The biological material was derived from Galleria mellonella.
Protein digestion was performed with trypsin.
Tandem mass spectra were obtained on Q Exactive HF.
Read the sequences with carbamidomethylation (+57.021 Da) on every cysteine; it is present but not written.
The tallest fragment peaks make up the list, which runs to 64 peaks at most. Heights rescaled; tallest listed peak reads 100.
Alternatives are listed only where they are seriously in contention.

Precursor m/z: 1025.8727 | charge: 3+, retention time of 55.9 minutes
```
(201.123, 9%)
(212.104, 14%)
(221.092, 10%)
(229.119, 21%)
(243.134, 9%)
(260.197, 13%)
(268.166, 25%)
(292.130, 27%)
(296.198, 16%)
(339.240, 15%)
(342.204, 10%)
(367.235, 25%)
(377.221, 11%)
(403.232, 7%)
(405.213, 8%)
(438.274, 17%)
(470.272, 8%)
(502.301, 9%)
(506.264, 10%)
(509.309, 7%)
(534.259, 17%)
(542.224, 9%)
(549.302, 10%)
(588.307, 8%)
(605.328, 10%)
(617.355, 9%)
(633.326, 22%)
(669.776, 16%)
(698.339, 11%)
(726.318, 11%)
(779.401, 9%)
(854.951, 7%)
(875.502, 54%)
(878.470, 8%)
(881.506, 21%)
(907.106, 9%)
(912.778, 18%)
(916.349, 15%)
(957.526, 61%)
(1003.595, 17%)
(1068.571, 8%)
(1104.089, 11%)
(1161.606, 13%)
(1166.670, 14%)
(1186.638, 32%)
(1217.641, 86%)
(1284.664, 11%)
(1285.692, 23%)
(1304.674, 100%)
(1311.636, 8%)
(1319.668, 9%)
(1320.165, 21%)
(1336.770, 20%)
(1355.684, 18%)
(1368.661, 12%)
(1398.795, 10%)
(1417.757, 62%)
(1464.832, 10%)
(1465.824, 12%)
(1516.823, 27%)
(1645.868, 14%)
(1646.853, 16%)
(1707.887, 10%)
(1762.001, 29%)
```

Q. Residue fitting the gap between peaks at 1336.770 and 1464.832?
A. Observed difference: 128.062. Matching residue: glutamine (Q). Residue mass: 128.059.

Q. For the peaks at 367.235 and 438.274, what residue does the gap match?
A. The gap comes to 71.039. The residue that fits is alanine (A), residue mass 71.037.

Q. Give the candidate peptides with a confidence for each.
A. APVVAANMDTTNEPSLQGLYKPYIVVER
Assignment confidence: very high, 99%

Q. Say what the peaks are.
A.
- 875.502: y7
- 1762.001: y15
- 268.166: b3
- 367.235: b4
- 881.506: y15²⁺
- 1320.165: y23²⁺ M+1
- 1336.770: y11
- 1003.595: y8
- 438.274: b5
- 296.198: internal-PVV
- 339.240: a4
- 1166.670: y9
- 1161.606: y20²⁺
- 1465.824: y12 M+1
- 1104.089: y19²⁺
- 1464.832: y12
- 1319.668: y23²⁺
- 502.301: y4
- 509.309: b6
- 403.232: y3

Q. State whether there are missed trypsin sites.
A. No site was missed.

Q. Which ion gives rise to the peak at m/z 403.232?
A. The identity of the m/z 403.232 peak is y3: the last 3 residues (VER), charge 1+.

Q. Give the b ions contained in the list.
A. b3, b4, b5 and b6.

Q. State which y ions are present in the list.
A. y3, y4, y7, y8, y9, y11, y12, y15, y19, y20 and y23.